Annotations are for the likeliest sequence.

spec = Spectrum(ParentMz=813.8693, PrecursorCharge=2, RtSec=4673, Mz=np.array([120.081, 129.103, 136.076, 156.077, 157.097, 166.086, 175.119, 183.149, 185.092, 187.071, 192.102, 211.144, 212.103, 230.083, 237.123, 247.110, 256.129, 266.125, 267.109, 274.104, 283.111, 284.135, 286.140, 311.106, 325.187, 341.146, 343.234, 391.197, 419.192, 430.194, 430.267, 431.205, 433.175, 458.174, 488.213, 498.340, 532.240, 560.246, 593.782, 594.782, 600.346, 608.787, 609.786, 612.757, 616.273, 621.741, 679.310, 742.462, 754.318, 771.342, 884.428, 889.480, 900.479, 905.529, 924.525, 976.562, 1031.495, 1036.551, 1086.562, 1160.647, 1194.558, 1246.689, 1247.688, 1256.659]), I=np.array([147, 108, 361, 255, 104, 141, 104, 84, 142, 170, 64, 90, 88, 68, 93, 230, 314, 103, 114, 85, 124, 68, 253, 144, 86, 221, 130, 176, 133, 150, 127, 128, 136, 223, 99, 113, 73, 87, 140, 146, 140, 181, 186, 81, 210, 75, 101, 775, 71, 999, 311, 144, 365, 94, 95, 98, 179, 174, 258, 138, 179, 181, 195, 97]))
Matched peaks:
y1	156.077
y2	284.135
y3	431.205
y4	560.246
y6	771.342
y7	884.428
y8	1031.495
y9	1194.558
b2	187.071
b3	286.140
b4	433.175
y2-H2O	266.125
y2-NH3	267.109
y6-NH3	754.318
b5-CH4SO	532.240
b6-CH4SO	679.310
int. LPN	325.187
int. PNE	341.146
int. M(ox)YF	458.174
int. PNEF	488.213
int. PNEFQ	616.273
immonium F	120.081
immonium Y	136.076
Possible identities: {"GEVM(ox)YFLPNEFQH": "almost certain"}
Modifications: oxidation on M4
Error: +3.5 ppm
Matched intensity: 42%
Protein's organism: Saccharomyces cerevisiae

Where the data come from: The sample was prepared from Saccharomyces cerevisiae. Sample conditions: strain: BY4742 derivative; material: purified oligosaccharyltransferase complex; genotype: OST3 complex only (ost6 deletion, OST3 overexpression, OST4-1D4 tag); extract: tryptic peptides, EndoH deglycosylated. Protease used: trypsin. Mass spectrometer Q Exactive, fragmentation HCD.